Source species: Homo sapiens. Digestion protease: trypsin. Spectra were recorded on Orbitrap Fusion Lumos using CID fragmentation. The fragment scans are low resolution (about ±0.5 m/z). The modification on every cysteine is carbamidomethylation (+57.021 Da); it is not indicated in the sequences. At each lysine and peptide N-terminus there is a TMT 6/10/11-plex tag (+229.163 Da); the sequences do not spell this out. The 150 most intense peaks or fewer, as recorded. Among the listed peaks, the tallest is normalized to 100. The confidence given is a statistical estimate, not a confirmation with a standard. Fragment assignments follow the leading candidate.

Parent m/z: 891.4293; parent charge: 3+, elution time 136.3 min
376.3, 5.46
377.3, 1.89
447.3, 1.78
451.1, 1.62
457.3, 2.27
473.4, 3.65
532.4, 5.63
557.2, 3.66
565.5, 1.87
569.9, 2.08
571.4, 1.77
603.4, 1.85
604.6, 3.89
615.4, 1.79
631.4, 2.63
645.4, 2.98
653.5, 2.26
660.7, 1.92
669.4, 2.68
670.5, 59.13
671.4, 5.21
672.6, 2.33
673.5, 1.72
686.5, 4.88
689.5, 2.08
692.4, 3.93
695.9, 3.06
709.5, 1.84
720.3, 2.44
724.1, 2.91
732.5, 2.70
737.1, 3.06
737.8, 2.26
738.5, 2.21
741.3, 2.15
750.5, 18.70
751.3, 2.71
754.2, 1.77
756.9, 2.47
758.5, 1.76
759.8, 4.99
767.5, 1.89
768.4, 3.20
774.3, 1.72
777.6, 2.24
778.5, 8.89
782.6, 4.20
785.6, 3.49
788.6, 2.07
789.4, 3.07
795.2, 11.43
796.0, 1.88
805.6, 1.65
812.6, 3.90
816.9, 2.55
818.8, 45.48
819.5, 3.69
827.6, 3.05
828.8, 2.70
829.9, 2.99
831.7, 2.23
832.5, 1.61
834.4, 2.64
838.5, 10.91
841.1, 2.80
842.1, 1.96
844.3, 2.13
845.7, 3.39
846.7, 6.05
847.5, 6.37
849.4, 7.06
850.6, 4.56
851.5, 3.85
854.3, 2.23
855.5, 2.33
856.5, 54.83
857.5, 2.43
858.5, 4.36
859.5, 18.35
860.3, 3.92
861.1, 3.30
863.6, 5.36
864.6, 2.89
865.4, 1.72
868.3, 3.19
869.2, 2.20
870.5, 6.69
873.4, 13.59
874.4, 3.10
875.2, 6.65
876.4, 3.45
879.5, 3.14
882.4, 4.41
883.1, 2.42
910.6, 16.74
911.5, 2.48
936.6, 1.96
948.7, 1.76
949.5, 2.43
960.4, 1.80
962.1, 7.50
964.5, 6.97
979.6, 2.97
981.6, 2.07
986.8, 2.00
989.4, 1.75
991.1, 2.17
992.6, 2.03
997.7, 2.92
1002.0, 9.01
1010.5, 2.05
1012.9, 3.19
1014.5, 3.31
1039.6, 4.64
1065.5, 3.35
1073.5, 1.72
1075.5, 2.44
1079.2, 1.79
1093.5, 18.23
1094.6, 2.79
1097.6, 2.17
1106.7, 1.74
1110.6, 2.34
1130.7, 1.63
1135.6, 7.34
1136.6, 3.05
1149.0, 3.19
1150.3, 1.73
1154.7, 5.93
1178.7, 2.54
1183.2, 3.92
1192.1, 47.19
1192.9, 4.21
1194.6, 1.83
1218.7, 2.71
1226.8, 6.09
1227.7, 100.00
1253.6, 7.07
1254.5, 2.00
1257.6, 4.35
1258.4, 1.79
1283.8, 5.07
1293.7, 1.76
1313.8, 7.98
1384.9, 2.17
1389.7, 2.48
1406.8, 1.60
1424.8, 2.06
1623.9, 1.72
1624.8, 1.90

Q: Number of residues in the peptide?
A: 23 residues long.

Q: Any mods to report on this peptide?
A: None to report.

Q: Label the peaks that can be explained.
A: 750.5 y7 | 910.6 y8 +C | 1039.6 y9 +E | 1154.7 y10 +D | 1002.0 y18^2 | 457.3 b2 +VQ | 670.5 b5 +GGV | 838.5 b7 +PA | 1097.6 b10 +GSD | 1226.8 b11 +E | 1389.7 b12 +Y | 1135.6 b19^2 | 1192.1 b20^2 +I | 1227.7 b21^2 +A | 732.5 y7-H2O | 671.4 b5 13C | 751.3 y7 13C | 911.5 y8 13C

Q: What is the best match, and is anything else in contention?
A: VQGGVPAGSDEYEDECPHLIALS - 99%

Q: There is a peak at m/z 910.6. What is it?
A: m/z 910.6, ion y8, the last 8 residues (CPHLIALS), charge 1+.

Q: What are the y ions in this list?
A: y7, y8, y9, y10 and y18.